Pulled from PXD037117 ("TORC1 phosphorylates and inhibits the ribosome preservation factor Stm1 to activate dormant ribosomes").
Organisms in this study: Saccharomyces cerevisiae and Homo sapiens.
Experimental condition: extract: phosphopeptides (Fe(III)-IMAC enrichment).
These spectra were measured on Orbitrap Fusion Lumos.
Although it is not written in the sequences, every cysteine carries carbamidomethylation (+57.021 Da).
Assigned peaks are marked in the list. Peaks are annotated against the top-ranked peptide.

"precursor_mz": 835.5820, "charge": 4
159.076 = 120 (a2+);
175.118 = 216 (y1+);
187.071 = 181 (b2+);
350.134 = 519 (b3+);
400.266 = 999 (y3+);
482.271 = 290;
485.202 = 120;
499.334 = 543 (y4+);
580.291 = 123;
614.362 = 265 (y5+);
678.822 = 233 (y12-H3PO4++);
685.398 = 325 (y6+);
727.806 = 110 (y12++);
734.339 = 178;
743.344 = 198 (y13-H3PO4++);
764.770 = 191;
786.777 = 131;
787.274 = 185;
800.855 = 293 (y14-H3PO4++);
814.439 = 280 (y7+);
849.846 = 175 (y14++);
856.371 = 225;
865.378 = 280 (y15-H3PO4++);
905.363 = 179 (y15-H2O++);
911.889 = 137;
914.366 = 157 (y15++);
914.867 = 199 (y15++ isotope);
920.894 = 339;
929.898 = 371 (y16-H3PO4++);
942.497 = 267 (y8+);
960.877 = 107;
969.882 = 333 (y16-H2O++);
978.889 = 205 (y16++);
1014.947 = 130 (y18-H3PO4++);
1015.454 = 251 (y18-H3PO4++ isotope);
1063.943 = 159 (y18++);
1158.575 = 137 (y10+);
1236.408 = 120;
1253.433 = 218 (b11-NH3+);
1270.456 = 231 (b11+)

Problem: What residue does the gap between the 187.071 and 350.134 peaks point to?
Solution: The difference is 163.063, which corresponds to tyrosine (Y), residue mass 163.063.

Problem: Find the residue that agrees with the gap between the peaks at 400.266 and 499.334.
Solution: They sit 99.068 apart, and that matches valine (V) (residue mass 99.068).

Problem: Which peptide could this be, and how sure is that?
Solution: GEYYNQDNNDGLEEDES(ph)ESEQEADVPKR
Estimated confidence: 90%
Other possibilities: GEYYNQDNNDGLEEDESES(ph)EQEADVPKR (5%)
The doubt is over which residue is modified.

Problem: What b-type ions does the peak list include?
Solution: b2, b3 and b11.

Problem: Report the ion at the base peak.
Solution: The m/z 400.266 peak is y3+, meaning the last 3 residues (PKR), charge 1+.

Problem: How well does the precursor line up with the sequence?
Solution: The theoretical m/z is 835.5825, which gives an error of -0.6 ppm.

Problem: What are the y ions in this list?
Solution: y1, y3, y4, y5, y6, y7, y8, y10, y12, y14, y15, y16 and y18.